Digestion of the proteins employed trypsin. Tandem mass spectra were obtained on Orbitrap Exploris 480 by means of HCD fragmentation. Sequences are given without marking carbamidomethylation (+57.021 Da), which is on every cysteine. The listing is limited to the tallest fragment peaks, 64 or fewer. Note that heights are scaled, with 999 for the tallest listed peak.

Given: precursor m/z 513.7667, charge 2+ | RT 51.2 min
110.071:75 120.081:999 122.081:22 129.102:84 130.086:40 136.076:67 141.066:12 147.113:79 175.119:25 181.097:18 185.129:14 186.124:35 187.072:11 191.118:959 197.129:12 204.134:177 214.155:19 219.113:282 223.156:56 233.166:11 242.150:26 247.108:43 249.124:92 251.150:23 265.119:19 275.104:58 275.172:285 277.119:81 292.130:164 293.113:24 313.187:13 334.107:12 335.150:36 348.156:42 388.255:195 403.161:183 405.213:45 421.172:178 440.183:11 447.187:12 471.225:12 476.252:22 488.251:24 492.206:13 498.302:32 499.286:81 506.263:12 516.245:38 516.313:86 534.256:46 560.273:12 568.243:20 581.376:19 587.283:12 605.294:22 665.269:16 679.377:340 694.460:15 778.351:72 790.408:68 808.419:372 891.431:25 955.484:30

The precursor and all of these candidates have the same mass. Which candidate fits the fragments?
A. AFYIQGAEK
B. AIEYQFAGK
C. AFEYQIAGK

C, i.e. AFEYQIAGK.

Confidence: 99%
Fragment assignments: Imm-F (120.08); y1-H2O (129.10); y1-NH3 (130.09); Imm-Y (136.08); y1 (147.11); internal IA (185.13); y2-H2O (186.12); a2 (191.12); y2 (204.13); internal QI-CO (214.16); b2 (219.11); internal QI (242.15); internal FE-CO (249.12); internal EY-CO (265.12); internal EY-H2O (275.10); y3 (275.17); internal FE (277.12); internal YQ (292.13); internal EY (293.11); internal QIA (313.19); b3 (348.16); y4 (388.26); internal EYQ-H2O (403.16); internal YQI (405.21); internal EYQ (421.17); internal FEY (440.18); internal YQIA (476.25); y5-NH3 (499.29); y5 (516.31); internal EYQI (534.26); internal FEYQ (568.24); y6 (679.38); y7-H2O (790.41); y7 (808.42); y8 (955.48)
Probable co-eluting peptide: ADM[Oxidation]LAHLLK, 2+, precursor 514.28. Ions: b2 (187.07); b3 (334.11); b4 (447.19); y5 (581.38); y6 (694.46)